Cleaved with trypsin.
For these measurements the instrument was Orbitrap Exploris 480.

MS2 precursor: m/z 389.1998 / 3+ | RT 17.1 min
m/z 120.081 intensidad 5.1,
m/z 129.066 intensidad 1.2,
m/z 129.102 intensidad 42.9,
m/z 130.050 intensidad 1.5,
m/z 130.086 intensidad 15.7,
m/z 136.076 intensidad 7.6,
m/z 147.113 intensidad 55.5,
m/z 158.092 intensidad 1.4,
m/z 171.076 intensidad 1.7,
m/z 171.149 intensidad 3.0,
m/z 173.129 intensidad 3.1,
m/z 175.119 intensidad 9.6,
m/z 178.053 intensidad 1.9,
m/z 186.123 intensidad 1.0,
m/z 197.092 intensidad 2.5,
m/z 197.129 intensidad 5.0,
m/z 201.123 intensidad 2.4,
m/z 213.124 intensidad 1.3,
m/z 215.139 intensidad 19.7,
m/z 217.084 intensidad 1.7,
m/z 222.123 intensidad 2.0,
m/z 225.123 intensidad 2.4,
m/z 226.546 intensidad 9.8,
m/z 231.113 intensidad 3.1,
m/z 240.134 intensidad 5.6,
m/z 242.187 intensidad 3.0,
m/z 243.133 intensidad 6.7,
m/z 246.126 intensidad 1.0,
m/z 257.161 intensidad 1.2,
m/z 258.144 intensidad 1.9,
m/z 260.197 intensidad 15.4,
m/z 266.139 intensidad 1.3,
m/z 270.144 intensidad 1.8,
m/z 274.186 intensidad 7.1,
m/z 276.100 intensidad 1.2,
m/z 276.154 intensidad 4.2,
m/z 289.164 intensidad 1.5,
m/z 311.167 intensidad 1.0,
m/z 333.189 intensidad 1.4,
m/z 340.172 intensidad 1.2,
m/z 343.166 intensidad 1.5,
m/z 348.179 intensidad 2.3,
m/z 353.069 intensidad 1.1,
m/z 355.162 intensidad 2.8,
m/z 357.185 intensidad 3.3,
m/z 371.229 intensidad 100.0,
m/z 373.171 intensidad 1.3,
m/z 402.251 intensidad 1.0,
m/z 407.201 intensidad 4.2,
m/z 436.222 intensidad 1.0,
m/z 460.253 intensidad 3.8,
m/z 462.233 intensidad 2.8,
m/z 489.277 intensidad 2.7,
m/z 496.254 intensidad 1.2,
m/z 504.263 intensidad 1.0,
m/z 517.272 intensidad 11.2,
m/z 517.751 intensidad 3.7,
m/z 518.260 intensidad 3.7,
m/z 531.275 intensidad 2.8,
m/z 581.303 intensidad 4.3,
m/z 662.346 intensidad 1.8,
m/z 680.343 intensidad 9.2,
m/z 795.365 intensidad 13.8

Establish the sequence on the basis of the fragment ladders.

The neutral mass of the precursor (m/z 389.1998, 3+) is 1164.578 Da.

From a start of water plus a proton (19.018), the y ions read from the C-terminal end:
y1 175.119: +156.101 = R
y2 274.186: +99.067 = V
y? 460.253: +186.067 = a gap consistent with W, or A + D, or E + G
y? 517.272: +57.019 = G
y? 680.343: +163.071 = Y
y? 795.365: +115.022 = D
Subtract the last y ion from the whole peptide (MH+): 370.22 = unidentified residues

b ladder (N-terminus first), start = proton (1.007):
b2 243.133: +242.126 = a gap consistent with E + L/I, or K + N
b3 371.229: +128.096 = K

These singly charged ions give only part of the sequence: <242.126>KDYG<186.067>VR.

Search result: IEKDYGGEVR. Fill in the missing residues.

Gap 242.126 -> IE (242.127)
Gap 186.067 -> GE (186.064)
Calculated mass 1164.578 Da; observed 1164.578 Da.

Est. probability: 99%
Fragment assignments: {"Imm-Y": 136.076, "y1-NH3": 158.092, "y1": 175.119, "a2": 215.139, "b2-H2O": 225.123, "int EK-H2O": 240.134, "b2": 243.133, "y2-NH3": 257.161, "int EK": 258.144, "y2": 274.186, "int EKD-H2O": 355.162, "b3": 371.229, "int EKD": 373.171, "y4": 460.253, "y8²⁺": 462.233, "y5": 517.272, "y9-H2O²⁺": 517.751, "y6": 680.343, "y7": 795.365}